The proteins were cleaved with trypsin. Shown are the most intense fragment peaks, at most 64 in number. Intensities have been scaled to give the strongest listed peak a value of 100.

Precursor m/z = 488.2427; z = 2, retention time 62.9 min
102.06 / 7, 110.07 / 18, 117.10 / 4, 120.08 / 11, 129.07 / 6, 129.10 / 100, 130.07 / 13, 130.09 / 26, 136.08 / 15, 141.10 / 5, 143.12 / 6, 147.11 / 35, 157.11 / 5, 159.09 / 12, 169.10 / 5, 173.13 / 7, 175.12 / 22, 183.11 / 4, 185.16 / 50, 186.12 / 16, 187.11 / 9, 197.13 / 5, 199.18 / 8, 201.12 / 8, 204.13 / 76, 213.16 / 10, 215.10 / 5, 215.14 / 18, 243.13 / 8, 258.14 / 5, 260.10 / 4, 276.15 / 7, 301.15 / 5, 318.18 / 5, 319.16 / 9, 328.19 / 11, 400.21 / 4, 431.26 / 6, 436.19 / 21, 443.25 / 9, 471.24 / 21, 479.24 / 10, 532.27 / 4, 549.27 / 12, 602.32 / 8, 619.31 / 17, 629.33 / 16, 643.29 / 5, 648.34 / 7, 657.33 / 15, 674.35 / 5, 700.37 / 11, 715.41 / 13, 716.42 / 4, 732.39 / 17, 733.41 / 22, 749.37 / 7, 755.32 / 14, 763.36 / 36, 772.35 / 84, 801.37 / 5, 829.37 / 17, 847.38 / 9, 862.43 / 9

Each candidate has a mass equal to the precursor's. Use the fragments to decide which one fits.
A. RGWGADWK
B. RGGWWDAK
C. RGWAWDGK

C fits best.

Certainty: 0.99
Annotated peaks:
129.10: y1-H2O
772.35: b6
204.13: y2
147.11: y1
130.09: y1-NH3
471.24: b4
829.37: b7
629.33: a5
186.12: y2-H2O
657.33: b5
755.32: b6-NH3
159.09: Imm-W
479.24: p-H2O^2
443.25: a4
319.16: y3
187.11: y2-NH3
301.15: y3-H2O
801.37: y7-H2O
400.21: b3
Probably mixed in: LVDVIC(+57.02)EK, 2+, precursor 488.26. Ions: b2 213.16, y2 276.15, b3 328.19, y3 436.19, y4 549.27, y5 648.34, b6 700.37, y6 763.36, y7 862.43